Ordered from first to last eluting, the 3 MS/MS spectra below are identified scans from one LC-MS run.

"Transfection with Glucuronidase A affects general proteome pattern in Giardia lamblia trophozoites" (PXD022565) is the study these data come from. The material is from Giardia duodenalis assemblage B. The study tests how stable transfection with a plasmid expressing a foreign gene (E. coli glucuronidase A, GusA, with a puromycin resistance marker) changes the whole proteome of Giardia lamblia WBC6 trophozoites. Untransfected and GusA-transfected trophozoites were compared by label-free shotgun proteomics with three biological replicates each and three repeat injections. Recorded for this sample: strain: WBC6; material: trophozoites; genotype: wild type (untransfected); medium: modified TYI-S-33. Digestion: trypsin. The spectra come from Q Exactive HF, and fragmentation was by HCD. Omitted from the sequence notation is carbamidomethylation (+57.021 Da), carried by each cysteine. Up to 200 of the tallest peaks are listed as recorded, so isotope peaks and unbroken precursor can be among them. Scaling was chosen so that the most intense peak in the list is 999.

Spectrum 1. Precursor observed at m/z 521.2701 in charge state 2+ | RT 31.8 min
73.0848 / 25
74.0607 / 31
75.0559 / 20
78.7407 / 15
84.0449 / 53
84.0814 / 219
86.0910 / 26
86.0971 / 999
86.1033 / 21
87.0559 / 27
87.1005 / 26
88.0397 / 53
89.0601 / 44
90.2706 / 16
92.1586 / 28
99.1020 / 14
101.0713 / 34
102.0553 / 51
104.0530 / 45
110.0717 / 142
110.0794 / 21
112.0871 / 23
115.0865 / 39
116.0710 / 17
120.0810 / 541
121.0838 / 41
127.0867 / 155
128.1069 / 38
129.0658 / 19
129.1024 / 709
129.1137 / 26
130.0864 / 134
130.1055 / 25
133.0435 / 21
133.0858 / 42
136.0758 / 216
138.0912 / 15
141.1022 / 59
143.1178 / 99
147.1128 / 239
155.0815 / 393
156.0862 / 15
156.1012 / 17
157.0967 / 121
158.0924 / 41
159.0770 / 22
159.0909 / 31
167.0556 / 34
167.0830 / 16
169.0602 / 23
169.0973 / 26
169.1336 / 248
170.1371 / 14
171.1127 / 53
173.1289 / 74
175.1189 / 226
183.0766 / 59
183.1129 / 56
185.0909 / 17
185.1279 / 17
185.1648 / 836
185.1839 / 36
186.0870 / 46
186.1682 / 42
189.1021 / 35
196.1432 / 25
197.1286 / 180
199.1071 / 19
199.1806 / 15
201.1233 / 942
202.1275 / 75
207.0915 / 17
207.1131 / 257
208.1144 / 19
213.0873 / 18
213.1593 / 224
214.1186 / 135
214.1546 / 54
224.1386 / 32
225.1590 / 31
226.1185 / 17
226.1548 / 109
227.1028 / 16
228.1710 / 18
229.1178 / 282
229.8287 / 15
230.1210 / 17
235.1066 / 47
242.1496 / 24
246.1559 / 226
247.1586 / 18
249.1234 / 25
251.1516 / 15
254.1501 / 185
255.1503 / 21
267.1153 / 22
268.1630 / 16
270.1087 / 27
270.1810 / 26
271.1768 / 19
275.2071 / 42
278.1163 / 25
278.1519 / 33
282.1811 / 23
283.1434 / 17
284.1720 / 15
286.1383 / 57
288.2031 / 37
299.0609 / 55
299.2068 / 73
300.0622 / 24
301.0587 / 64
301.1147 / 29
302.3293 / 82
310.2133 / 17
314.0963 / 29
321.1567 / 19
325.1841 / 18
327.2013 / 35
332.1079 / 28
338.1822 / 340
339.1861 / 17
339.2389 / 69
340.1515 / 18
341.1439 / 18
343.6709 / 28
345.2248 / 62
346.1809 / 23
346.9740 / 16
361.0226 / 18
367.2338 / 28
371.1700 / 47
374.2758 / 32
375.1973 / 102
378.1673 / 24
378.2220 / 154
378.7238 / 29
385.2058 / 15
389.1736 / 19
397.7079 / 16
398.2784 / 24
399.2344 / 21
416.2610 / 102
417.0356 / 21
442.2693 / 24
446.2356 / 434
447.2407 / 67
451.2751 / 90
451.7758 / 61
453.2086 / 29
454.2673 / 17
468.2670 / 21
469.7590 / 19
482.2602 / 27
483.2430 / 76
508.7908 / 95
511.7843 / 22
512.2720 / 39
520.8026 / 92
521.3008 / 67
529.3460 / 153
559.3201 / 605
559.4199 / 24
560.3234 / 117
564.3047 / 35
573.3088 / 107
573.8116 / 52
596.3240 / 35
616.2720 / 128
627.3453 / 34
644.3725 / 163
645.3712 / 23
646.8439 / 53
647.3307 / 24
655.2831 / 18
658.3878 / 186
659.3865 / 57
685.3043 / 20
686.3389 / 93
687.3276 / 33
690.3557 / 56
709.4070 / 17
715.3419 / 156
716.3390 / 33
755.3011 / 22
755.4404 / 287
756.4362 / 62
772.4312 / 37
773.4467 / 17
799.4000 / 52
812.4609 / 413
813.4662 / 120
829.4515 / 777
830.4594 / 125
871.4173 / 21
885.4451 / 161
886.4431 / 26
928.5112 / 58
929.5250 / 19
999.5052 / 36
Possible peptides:
1. GVGLVYDYR - 0.99
Peaks accounted for: 175.1189 is y1; 338.1822 is y2; 453.2086 is y3; 616.2720 is y4; 715.3419 is y5; 885.4451 is y7; 157.0967 is b2; 214.1186 is b3; 327.2013 is b4; 158.0924 is y1-NH3; 321.1567 is y2-NH3; 129.1024 is a2; 299.2068 is a4; 270.1810 is VGL internal; 378.1673 is VYD internal; 86.0971 is Imm-L/I; 88.0397 is Imm-D; 112.0871 is Imm-R-NH3; 129.1137 is Imm-R; 136.0758 is Imm-Y; 87.1005 is Imm-L/I iso1; 130.1055 is a2 iso1; 339.1861 is y2 iso1; 716.3390 is y5 iso1; 886.4431 is y7 iso1
Likely also present: DLGPVIAEAR, 2+, precursor 520.79. Ions: 229.1178 is b2; 246.1559 is y2; 286.1383 is b3; 375.1973 is y3; 446.2356 is y4; 482.2602 is b5; 559.3201 is y5; 658.3878 is y6; 755.4404 is y7; 812.4609 is y8

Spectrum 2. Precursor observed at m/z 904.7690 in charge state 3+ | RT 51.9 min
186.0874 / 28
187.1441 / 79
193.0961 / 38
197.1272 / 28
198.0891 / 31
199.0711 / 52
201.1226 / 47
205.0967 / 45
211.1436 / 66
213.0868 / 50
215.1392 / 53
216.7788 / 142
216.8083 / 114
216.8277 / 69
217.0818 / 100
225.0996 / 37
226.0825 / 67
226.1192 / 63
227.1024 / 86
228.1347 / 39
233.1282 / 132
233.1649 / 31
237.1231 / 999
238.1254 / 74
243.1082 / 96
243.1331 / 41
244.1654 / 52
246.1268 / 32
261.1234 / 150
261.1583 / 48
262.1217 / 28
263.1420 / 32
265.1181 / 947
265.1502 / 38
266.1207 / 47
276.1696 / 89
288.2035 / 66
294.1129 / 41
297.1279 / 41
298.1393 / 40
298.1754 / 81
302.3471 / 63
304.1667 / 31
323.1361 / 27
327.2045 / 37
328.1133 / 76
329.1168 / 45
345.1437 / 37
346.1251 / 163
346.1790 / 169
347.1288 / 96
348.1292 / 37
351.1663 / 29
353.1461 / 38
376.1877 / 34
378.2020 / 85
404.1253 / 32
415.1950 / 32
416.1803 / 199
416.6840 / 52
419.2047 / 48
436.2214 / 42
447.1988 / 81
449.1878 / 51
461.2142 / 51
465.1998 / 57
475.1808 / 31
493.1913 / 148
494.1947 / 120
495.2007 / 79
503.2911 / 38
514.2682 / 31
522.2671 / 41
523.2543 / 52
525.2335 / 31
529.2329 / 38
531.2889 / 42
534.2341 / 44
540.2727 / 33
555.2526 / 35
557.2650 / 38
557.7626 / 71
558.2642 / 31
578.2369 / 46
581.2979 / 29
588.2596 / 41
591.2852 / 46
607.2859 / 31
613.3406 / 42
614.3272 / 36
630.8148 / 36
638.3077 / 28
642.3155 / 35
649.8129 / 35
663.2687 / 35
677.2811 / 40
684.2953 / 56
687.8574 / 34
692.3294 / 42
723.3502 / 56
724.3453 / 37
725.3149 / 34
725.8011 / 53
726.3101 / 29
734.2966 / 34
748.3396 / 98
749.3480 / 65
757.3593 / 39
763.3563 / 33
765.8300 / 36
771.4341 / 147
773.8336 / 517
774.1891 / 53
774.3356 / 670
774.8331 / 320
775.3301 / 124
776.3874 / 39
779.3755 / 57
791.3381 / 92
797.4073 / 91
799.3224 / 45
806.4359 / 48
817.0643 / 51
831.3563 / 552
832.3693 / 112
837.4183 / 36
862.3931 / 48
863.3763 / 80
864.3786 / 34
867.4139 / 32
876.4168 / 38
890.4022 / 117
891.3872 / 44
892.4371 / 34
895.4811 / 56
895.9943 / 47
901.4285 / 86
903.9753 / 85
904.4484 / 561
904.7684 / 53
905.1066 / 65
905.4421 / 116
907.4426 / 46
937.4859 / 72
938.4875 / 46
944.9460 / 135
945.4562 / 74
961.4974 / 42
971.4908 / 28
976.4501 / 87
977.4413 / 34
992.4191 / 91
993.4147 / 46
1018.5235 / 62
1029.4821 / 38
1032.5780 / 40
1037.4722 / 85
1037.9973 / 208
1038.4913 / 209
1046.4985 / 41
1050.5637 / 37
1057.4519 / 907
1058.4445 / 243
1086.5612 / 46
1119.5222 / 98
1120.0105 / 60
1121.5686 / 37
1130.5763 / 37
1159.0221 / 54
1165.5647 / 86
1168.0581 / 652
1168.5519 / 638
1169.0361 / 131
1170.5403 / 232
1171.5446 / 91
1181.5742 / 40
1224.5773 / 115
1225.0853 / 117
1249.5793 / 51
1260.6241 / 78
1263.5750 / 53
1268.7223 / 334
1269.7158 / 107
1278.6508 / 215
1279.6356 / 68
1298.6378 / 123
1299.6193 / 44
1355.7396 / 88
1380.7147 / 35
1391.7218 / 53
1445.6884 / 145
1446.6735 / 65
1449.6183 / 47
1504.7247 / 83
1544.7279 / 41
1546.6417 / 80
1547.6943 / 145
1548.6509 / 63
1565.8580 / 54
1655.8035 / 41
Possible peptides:
1. TYLPYWSEQVFKLPEPGSEDNGR - 0.99
Peaks accounted for: 346.1790 is y3; 461.2142 is y4; 677.2811 is y6; 734.2966 is y7; 831.3563 is y8; 416.1803 is y8++; 1057.4519 is y10; 529.2329 is y10++; 1170.5403 is y11; 1298.6378 is y12; 649.8129 is y12++; 1445.6884 is y13; 723.3502 is y13++; 901.4285 is y16++; 944.9460 is y17++; 1037.9973 is y18++; 1119.5222 is y19++; 1168.0581 is y20++; 1224.5773 is y21++; 265.1181 is b2; 378.2020 is b3; 638.3077 is b5; 1018.5235 is b17++; 1655.8035 is y15-NH3; 892.4371 is y16-H2O++; 1029.4821 is y18-NH3++; 1159.0221 is y20-H2O++; 1249.5793 is b10-H2O; 763.3563 is b12-NH3++; 237.1231 is a2; 904.7684 is precursor+++; 199.0711 is SE-H2O internal; 211.1436 is LP internal; 217.0818 is SE internal; 227.1024 is PE internal; 228.1347 is QV internal; 233.1282 is PY-CO internal; 261.1234 is PY internal; 276.1696 is FK internal; 447.1988 is PYW internal; 534.2341 is PYWS internal; 791.3381 is PYWSEQ internal; 238.1254 is a2 iso1; 266.1207 is b2 iso1; 416.6840 is y8++ iso1; 905.1066 is precursor+++ iso1; 905.4421 is precursor+++ iso2; 945.4562 is y17++ iso1; 1038.4913 is y18++ iso1; 1168.5519 is y20++ iso1; 1171.5446 is y11 iso1; 1225.0853 is y21++ iso1

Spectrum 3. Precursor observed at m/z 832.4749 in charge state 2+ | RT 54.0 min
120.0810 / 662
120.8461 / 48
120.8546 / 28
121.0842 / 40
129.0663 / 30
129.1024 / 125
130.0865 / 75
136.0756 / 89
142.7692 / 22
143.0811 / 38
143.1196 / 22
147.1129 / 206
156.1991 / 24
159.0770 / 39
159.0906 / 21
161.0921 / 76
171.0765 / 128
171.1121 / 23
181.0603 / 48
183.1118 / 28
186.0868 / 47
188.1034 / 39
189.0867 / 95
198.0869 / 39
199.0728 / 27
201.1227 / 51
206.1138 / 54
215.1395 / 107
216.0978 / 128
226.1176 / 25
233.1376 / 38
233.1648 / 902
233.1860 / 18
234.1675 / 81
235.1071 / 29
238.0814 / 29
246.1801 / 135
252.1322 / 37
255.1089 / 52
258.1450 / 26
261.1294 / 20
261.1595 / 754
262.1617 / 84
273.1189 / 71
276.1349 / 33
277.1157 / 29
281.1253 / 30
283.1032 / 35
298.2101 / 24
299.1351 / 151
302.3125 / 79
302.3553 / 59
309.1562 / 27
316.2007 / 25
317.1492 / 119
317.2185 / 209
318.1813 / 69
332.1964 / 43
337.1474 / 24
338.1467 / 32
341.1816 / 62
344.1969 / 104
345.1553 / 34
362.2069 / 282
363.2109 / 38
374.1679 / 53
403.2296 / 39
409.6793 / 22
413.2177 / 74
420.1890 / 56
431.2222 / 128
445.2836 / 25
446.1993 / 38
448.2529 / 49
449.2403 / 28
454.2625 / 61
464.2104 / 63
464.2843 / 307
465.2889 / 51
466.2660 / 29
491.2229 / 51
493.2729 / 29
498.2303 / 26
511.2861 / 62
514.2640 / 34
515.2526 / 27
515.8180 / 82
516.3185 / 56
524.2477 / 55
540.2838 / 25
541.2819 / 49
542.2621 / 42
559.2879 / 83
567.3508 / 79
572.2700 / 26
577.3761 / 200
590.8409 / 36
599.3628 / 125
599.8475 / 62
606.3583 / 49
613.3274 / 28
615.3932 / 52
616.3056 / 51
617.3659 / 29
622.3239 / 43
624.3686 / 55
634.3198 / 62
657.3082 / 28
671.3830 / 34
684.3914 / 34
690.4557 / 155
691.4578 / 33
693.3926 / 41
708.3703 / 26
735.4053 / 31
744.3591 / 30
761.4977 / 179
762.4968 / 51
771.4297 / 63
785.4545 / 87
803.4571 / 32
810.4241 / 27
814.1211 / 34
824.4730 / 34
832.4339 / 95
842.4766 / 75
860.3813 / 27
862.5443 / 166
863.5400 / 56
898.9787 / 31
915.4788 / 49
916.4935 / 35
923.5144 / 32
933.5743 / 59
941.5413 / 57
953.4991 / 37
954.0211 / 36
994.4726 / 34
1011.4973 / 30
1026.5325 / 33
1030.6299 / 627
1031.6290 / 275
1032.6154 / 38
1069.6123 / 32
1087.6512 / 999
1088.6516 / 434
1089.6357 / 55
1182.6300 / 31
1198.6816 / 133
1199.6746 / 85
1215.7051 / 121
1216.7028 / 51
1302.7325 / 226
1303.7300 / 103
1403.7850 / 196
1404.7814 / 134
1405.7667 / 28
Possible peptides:
1. FLTSQGPATALLFAVK - 0.99
Peaks accounted for: 147.1129 is y1; 246.1801 is y2; 317.2185 is y3; 464.2843 is y4; 577.3761 is y5; 690.4557 is y6; 761.4977 is y7; 862.5443 is y8; 933.5743 is y9; 1030.6299 is y10; 515.8180 is y10++; 1087.6512 is y11; 1215.7051 is y12; 1302.7325 is y13; 1403.7850 is y14; 261.1595 is b2; 362.2069 is b3; 449.2403 is b4; 634.3198 is b6; 129.1024 is y1-H2O; 130.0865 is y1-NH3; 1198.6816 is y12-NH3; 599.8475 is y12-NH3++; 693.3926 is y14-H2O++; 344.1969 is b3-H2O; 431.2222 is b4-H2O; 559.2879 is b5-H2O; 616.3056 is b6-H2O; 233.1648 is a2; 143.1196 is AV-CO internal; 161.0921 is TS-CO internal; 171.0765 is TS-H2O internal; 171.1121 is AV internal; 186.0868 is QG internal; 188.1034 is SQ-CO internal; 189.0867 is TS internal; 198.0869 is SQ-H2O internal; 215.1395 is LT internal; 216.0978 is SQ internal; 226.1176 is GPA internal; 255.1089 is SQG-H2O internal; 273.1189 is SQG internal; 298.2101 is ALL internal; 318.1813 is FAV internal; 332.1964 is LFA internal; 341.1816 is PATA internal; 374.1679 is TSQG internal; 445.2836 is ALLF internal; 454.2625 is PATAL internal; 567.3508 is PATALL internal; 120.0810 is Imm-F; 121.0842 is Imm-F iso1; 234.1675 is a2 iso1; 262.1617 is b2 iso1; 363.2109 is b3 iso1; 465.2889 is y4 iso1; 516.3185 is y10++ iso1; 691.4578 is y6 iso1; 762.4968 is y7 iso1; 863.5400 is y8 iso1; 1031.6290 is y10 iso1; 1088.6516 is y11 iso1; 1199.6746 is y12-NH3 iso1; 1216.7028 is y12 iso1; 1303.7300 is y13 iso1; 1404.7814 is y14 iso1